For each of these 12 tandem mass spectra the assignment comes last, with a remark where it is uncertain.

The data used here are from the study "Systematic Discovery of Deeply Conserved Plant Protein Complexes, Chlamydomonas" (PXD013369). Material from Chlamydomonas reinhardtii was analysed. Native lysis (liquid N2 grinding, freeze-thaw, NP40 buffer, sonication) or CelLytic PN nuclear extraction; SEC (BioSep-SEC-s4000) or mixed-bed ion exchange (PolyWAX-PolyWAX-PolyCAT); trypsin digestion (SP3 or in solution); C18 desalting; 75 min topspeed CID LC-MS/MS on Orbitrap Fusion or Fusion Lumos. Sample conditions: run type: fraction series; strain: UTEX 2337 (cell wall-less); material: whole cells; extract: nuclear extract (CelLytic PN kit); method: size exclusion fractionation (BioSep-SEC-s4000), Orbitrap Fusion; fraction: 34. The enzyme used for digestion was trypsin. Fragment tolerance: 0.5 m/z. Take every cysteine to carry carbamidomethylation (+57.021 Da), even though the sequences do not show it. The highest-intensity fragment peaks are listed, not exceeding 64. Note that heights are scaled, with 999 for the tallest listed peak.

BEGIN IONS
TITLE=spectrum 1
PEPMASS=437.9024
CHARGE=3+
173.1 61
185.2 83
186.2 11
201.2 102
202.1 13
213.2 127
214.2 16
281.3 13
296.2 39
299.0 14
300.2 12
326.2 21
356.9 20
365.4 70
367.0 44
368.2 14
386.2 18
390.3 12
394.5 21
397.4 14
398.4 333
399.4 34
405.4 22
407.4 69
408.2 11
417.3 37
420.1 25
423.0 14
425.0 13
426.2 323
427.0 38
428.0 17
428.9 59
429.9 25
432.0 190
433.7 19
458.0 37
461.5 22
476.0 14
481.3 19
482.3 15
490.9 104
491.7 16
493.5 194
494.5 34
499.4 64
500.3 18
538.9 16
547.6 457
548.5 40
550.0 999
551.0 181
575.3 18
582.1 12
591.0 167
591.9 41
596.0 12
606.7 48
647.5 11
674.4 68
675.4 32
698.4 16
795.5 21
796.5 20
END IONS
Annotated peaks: 407.4 is y8++ | 201.2 is b2 | 499.4 is b5 | 426.2 is b9++ | 490.9 is y10-H2O++ | 547.6 is y11-H2O++ | 591.0 is y12-H2O++ | 296.2 is b3-H2O | 173.1 is a2 | 432.0 is precursor-H2O+++ | 500.3 is b5 isotope
Best hit: ISLNAPPTGASQR (very strong, 98%)
Elemental formula: C55H94N18O19 | Matched intensity: 34%

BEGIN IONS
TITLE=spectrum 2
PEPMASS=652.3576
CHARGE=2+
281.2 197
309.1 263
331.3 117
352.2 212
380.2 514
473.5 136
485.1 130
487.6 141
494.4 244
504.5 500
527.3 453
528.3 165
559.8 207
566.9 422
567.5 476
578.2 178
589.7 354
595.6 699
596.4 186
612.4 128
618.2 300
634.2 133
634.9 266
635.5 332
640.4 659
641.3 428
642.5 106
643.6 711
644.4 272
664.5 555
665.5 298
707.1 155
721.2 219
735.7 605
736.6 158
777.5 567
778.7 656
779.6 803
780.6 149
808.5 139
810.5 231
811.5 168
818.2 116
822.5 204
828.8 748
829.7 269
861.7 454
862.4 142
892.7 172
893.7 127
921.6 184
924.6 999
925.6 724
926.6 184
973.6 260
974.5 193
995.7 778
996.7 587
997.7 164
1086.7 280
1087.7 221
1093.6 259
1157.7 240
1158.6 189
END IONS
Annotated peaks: 331.3 is y3 | 494.4 is y4 | 664.5 is y6 | 777.5 is y7 | 924.6 is y8 | 995.7 is y9 | 566.9 is y10++ | 595.6 is y11++ | 309.1 is b4 | 380.2 is b5 | 527.3 is b6 | 640.4 is b7 | 810.5 is b9 | 973.6 is b10 | 1086.7 is b11 | 1157.7 is b12 | 281.2 is a4 | 352.2 is a5 | 612.4 is a7 | 643.6 is precursor-H2O++ | 528.3 is b6 isotope | 665.5 is y6 isotope | 925.6 is y8 isotope | 974.5 is b10 isotope | 996.7 is y9 isotope | 1087.7 is b11 isotope | 1158.6 is b12 isotope
Best hit: GGGHAFIGLYLAK (very strong, 99%)
Elemental formula: C62H94N16O15 | Matched intensity: 52%

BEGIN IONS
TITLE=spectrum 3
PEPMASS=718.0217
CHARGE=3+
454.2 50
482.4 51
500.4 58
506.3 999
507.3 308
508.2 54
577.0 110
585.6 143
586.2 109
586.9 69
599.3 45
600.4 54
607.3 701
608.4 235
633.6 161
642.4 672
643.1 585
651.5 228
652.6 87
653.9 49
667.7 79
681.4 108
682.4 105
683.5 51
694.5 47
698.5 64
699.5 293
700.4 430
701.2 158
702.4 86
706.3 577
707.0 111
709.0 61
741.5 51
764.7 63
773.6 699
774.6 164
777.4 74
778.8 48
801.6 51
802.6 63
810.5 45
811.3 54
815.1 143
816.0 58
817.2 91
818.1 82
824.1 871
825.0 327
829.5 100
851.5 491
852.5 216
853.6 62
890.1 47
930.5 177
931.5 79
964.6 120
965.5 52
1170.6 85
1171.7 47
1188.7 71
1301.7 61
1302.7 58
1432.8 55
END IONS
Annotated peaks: 506.3 is y4 | 607.3 is y5 | 851.5 is y7 | 964.6 is y8 | 577.0 is y10++ | 1188.7 is b12 | 1301.7 is b13 | 651.5 is b13++ | 1432.8 is b14 | 773.6 is b15++ | 824.1 is b16++ | 702.4 is y6-H2O | 600.4 is b6-H2O | 699.5 is b7-H2O | 700.4 is b7-NH3 | 1170.6 is b12-H2O | 642.4 is b13-H2O++ | 815.1 is b16-H2O++ | 507.3 is y4 isotope | 608.4 is y5 isotope | 852.5 is y7 isotope | 965.5 is y8 isotope | 1171.7 is b12-H2O isotope | 1302.7 is b13 isotope
Best hit: QMGTVTVPDASTLMITPFDK (strong, 90%)
Elemental formula: C94H154N22O31S2 | Matched intensity: 61%

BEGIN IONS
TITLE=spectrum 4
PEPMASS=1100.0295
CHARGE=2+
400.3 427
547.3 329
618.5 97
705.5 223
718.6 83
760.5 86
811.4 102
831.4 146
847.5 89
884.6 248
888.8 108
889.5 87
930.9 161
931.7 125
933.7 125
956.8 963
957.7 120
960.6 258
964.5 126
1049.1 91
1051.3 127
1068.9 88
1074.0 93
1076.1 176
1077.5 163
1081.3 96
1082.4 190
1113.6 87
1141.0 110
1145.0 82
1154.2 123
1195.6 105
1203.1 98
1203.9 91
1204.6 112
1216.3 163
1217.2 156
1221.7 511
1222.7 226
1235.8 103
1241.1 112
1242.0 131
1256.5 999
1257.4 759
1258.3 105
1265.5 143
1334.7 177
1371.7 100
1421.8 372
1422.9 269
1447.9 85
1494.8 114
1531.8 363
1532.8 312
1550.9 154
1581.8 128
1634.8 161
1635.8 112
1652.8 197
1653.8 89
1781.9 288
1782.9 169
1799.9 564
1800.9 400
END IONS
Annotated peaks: 400.3 is y4 | 547.3 is y5 | 618.5 is y6 | 705.5 is y7 | 933.7 is y9 | 1221.7 is y11 | 1334.7 is y12 | 1421.8 is y13 | 1550.9 is y14 | 1494.8 is b13 | 1581.8 is b14 | 1652.8 is b15 | 1799.9 is b16 | 1204.6 is y11-NH3 | 760.5 is b7-H2O | 847.5 is b8-H2O | 960.6 is b9-H2O | 1634.8 is b15-H2O | 1781.9 is b16-H2O | 1222.7 is y11 isotope | 1422.9 is y13 isotope | 1653.8 is b15 isotope | 1782.9 is b16-H2O isotope | 1800.9 is b16 isotope
Best hit: ATYAELESIQCDLSAFPGVK (strong, 90%)
Elemental formula: C97H151N23O33S | Matched intensity: 42%

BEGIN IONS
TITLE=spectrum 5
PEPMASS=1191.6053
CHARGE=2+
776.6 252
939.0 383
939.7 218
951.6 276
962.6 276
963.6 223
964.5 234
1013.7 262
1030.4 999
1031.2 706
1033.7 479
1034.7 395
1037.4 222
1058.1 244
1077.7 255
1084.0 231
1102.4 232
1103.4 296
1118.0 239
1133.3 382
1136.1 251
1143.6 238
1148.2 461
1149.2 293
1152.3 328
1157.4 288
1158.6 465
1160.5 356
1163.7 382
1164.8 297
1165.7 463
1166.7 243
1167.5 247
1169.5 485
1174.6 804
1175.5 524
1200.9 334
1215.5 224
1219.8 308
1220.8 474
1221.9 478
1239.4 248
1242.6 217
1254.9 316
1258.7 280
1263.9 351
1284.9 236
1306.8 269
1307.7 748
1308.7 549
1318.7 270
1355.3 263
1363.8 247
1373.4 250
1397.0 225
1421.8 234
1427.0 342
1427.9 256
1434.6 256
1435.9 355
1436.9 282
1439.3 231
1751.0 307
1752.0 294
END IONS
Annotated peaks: 776.6 is y8 | 962.6 is y10 | 1033.7 is y11 | 1219.8 is y12 | 1306.8 is y13 | 1434.6 is y14 | 1163.7 is b11 | 1751.0 is b17 | 1034.7 is y11 isotope | 1164.8 is b11 isotope | 1752.0 is b17 isotope
Best hit: AYVSLVSDLQSWADASGLATSLK (strong, 90%)
Elemental formula: C106H168N26O36 | Matched intensity: 16%

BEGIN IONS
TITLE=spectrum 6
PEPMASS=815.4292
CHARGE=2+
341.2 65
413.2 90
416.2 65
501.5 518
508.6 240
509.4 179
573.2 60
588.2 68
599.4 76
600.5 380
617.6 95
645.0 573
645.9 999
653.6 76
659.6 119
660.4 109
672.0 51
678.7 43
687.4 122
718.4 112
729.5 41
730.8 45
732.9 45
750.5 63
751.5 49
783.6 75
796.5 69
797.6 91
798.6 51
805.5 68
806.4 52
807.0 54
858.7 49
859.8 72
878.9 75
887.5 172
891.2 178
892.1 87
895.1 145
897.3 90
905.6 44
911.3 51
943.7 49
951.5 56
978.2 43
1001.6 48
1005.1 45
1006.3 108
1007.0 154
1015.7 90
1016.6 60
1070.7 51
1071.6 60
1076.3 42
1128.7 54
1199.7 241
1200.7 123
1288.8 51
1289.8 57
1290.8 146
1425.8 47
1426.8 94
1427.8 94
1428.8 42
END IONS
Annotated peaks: 416.2 is y4 | 687.4 is y7 | 887.5 is y9 | 1015.7 is y10 | 508.6 is y10++ | 1128.7 is y11 | 943.7 is b8 | 796.5 is b7-H2O | 797.6 is b7-NH3 | 1071.6 is a10 | 1016.6 is y10 isotope
Best hit: CLVELKAEGVDAAVR (strong, 90%)
Elemental formula: C69H120N20O23S | Matched intensity: 14%

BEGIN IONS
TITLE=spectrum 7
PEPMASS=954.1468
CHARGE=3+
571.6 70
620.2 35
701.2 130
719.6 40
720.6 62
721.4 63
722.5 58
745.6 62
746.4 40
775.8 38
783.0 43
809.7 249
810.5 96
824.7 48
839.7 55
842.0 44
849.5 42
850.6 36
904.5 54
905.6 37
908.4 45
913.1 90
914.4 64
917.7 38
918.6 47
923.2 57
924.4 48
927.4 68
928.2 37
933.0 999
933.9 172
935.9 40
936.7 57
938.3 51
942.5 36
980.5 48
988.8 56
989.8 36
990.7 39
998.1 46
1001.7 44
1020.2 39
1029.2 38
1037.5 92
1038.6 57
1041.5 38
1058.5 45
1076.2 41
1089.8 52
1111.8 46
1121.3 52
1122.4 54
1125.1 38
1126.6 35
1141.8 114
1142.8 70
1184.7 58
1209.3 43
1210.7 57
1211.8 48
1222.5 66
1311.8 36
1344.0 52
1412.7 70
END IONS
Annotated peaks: 620.2 is y5 | 980.5 is y9 | 1037.5 is y10 | 1184.7 is y11 | 1412.7 is y13 | 1111.8 is b10 | 1210.7 is b11 | 1311.8 is b12 | 701.2 is y6-H2O | 1038.6 is y10 isotope | 1211.8 is b11 isotope
Best hit: SKLVVRPSPFVTHNNFGGGFVSDQDR (very strong, 99%)
Elemental formula: C127H194N38O38 | Matched intensity: 15%

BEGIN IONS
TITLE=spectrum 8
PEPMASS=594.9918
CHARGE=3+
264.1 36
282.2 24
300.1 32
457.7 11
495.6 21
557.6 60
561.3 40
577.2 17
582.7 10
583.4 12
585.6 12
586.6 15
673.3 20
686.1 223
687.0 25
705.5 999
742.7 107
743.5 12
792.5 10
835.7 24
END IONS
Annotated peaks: 686.1 is y11++ | 742.7 is y12++ | 495.6 is y12+++ | 835.7 is y14++ | 557.6 is y14+++ | 300.1 is b3 | 282.2 is b3-H2O
Best hit: (ac)-ASVLPVKWEDEALKR (weak, 60%)

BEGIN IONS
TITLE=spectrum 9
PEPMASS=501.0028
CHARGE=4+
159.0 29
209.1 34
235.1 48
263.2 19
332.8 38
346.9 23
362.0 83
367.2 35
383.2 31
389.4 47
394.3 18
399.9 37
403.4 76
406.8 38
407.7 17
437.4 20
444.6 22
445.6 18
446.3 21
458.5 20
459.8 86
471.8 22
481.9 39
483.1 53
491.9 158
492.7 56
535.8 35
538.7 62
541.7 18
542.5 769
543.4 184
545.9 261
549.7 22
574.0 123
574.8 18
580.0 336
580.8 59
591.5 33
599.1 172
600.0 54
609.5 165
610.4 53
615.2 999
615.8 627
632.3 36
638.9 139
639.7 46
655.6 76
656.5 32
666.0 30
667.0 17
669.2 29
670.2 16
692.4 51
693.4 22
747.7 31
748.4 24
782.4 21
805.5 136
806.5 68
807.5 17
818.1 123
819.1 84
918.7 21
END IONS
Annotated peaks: 542.5 is y8++ | 362.0 is y8+++ | 599.1 is y9++ | 818.1 is y13++ | 545.9 is y13+++ | 615.2 is y15+++ | 159.0 is b2 | 367.2 is b4 | 692.4 is b7 | 805.5 is b8 | 403.4 is b8++ | 459.8 is b9++ | 638.9 is b12++ or y16+++ | 693.4 is b7 isotope | 806.5 is b8 isotope
Best hit: SAAHPDILIPNFHFYMK (very strong, 99%)
Elemental formula: C95H137N23O23S | Matched intensity: 50%

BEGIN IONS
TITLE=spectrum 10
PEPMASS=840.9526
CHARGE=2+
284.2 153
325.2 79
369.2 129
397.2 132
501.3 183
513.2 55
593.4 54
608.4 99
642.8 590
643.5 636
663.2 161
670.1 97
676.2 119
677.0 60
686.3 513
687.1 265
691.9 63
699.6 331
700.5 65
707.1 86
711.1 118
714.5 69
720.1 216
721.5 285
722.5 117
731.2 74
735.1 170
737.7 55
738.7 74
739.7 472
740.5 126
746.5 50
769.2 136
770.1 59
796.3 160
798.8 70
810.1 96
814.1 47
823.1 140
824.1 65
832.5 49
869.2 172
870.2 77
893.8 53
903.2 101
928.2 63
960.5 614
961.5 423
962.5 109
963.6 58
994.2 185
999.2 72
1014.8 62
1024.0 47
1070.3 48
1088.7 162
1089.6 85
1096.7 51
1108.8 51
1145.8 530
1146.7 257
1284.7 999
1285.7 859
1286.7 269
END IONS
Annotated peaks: 960.5 is y8 | 1088.7 is y9 | 1284.7 is y11 | 642.8 is y11++ | 699.6 is y12++ | 735.1 is y13++ | 284.2 is b3 | 397.2 is b4 | 593.4 is b6 | 721.5 is b7 | 722.5 is b7 isotope | 961.5 is y8 isotope | 1089.6 is y9 isotope | 1285.7 is y11 isotope
Best hit: IVALPVQPCTQEGLR (strong, 90%)
Elemental formula: C73H125N21O22S | Matched intensity: 42%

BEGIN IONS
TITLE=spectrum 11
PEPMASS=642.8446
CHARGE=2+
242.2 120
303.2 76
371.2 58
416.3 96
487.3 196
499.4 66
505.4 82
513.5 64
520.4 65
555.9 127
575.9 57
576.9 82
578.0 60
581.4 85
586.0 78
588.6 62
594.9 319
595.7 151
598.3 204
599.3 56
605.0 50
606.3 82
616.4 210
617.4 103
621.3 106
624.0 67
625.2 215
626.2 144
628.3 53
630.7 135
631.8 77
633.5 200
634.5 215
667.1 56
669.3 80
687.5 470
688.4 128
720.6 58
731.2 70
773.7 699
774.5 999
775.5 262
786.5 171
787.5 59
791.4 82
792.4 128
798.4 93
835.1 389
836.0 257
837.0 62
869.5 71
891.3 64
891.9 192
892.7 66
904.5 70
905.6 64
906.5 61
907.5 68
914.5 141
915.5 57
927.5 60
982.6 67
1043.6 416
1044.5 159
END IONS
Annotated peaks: 303.2 is y2 | 416.3 is y3 | 487.3 is y4 | 616.4 is y5 | 687.5 is y6 | 786.5 is y7 | 914.5 is y8 | 1043.6 is y9 | 242.2 is b2 | 371.2 is b3 | 499.4 is b4 | 598.3 is b5 | 669.3 is b6 | 798.4 is b7 | 869.5 is b8 | 982.6 is b9 | 581.4 is b5-NH3 | 617.4 is y5 isotope | 688.4 is y6 isotope | 787.5 is y7 isotope | 915.5 is y8 isotope | 1044.5 is y9 isotope
Best hit: LQEQVAEALQR (very strong, 99%)
Elemental formula: C54H93N17O19 | Matched intensity: 33%

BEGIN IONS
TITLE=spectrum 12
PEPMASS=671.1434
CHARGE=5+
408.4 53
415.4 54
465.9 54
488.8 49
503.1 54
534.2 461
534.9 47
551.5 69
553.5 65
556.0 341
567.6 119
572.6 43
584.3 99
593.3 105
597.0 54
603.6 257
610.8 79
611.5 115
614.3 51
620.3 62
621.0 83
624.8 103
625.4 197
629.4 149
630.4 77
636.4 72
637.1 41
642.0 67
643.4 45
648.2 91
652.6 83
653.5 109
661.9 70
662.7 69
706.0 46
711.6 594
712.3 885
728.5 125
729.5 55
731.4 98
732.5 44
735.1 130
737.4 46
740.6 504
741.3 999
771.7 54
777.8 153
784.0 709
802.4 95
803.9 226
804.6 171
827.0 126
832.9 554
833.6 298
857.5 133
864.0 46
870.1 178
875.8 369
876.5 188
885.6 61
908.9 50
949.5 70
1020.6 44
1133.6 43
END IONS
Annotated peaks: 408.4 is y8++ | 593.3 is y17+++ | 711.6 is y20+++ | 740.6 is y21+++ | 832.9 is y23+++ | 875.8 is y24+++ | 629.4 is b6 | 728.5 is b7 | 857.5 is b8 | 1133.6 is b10 | 567.6 is b10++ | 630.4 is b6 isotope | 729.5 is b7 isotope
Best hit: SKGWGIVEFESPEEALHAIQTLNGAELGGRR (strong, 90%)
Elemental formula: C147H231N43O47 | Matched intensity: 27%